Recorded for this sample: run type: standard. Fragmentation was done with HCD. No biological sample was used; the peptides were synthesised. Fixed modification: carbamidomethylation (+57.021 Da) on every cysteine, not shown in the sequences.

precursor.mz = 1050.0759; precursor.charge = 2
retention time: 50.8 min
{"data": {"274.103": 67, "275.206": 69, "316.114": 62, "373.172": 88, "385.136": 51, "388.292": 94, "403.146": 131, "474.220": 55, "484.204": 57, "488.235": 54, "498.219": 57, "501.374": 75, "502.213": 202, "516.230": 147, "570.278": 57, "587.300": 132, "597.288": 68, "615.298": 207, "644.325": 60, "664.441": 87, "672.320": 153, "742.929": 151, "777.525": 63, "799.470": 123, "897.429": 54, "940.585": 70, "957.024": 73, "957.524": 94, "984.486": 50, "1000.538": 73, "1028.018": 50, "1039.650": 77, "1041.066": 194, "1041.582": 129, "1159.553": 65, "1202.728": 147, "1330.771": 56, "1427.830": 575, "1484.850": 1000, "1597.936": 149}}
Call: VSGEEIGPGAYVYLYIIKK [0.99]
Mods: none
Molecular formula: C100H155N21O28
Matched intensity: 88%
Bond coverage: 15 of 18
Peak identities: y2 = 275.206, y3 = 388.292, y4 = 501.374, y5 = 664.441, y6 = 777.525, y7 = 940.585, y8 = 1039.650, y9 = 1202.728, y11 = 1330.771, y12 = 1427.830, y13 = 1484.850, y13(2+) = 742.929, y14 = 1597.936, y14(2+) = 799.470, y17(2+) = 957.024, y18(2+) = 1000.538, b4 = 373.172, b5 = 502.213, b6 = 615.298, b7 = 672.320, b10 = 897.429, b12 = 1159.553, b5-H2O = 484.204, b6-H2O = 597.288, a5 = 474.220, a6 = 587.300, a7 = 644.325, precursor-H2O(2+) = 1041.066, SGE internal = 274.103, GEE internal = 316.114, SGEE internal = 403.146, y17(2+) M+1 = 957.524